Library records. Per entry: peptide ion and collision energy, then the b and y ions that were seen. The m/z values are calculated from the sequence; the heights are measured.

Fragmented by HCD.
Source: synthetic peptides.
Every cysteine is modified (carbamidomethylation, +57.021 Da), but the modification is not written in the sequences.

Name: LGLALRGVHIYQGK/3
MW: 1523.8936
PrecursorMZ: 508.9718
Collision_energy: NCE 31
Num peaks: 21
147.113 11 y1
171.113 14 b2
204.134 7 y2
284.197 3 b3
332.193 7 y3
373.203 12 y6²⁺
451.248 2 y8²⁺
459.288 20 b9²⁺
495.256 19 y4
515.830 4 b10²⁺
585.841 10 y10²⁺
597.361 4 b11²⁺
608.340 12 y5
621.359 35 y11²⁺
661.391 2 b12²⁺
677.901 30 y12²⁺
689.901 3 b13²⁺
706.412 100 y13²⁺
745.399 5 y6
780.509 8 b8
917.568 8 b9

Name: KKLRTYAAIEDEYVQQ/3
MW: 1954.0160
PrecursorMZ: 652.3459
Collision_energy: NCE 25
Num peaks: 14
129.102 7 b2²⁺
147.076 64 y1
275.135 29 y2
374.203 4 y3
523.329 5 b9²⁺
537.267 2 y4
587.851 5 b10²⁺
645.364 9 b11²⁺
709.886 50 b12²⁺
791.417 90 b13²⁺
840.951 100 b14²⁺
904.981 76 b15²⁺
932.568 2 b8
1045.652 2 b9

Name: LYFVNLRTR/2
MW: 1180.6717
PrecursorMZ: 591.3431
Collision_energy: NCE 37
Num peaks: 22
175.119 41 y1
273.180 3 y4²⁺
276.167 17 y2
277.155 100 b2
330.201 6 y5²⁺
379.735 12 y6²⁺
424.223 25 b3
432.268 7 y3
453.269 44 y7²⁺
453.763 24 b7²⁺
504.287 1 b8²⁺
523.292 2 b4
534.801 52 y8²⁺
545.352 6 y4
637.334 2 b5
659.395 20 y5
750.419 8 b6
758.463 21 y6
905.532 30 y7
906.520 23 b7
1007.567 3 b8
1068.595 6 y8

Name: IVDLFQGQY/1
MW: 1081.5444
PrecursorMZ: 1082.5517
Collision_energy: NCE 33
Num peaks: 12
182.081 1 y1
213.160 11 b2
310.140 5 y2
328.187 100 b3
367.161 5 y3
441.271 22 b4
495.220 6 y4
588.339 9 b5
642.288 3 y5
716.398 3 b6
773.419 3 b7
901.478 1 b8

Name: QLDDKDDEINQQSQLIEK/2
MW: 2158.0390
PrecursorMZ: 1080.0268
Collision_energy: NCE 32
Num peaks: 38
147.113 45 y1
242.150 23 b2
276.155 100 y2
357.177 14 b3
389.239 93 y3
472.204 22 b4
502.324 77 y4
593.765 9 b10²⁺
600.299 12 b5
630.382 27 y5
657.794 8 b11²⁺
715.326 15 b6
717.414 84 y6
721.823 6 b12²⁺
765.339 19 b13²⁺
829.369 7 b14²⁺
830.353 22 b7
844.429 25 y14²⁺
845.473 49 y7
885.911 6 b15²⁺
901.942 26 y15²⁺
959.395 33 b8
973.531 29 y8
1006.974 6 b17²⁺
1015.997 11 y17²⁺
1087.574 93 y9
1186.522 13 b10
1200.658 37 y10
1314.581 13 b11
1329.701 25 y11
1442.639 8 b12
1444.728 28 y12
1529.671 6 b13
1559.755 43 y13
1687.850 7 y14
1770.814 4 b15
1802.877 5 y15
1917.904 5 y16

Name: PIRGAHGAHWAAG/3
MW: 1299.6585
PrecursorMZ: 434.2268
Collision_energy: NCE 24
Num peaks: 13
147.076 20 y2
218.114 3 y3
316.685 7 b6²⁺
345.196 2 b7²⁺
404.193 2 y4
449.244 100 b9²⁺
495.304 3 b5
542.283 23 b10²⁺
577.802 52 b11²⁺
602.310 4 y12²⁺
613.320 10 b12²⁺
669.310 5 y7
760.421 7 b8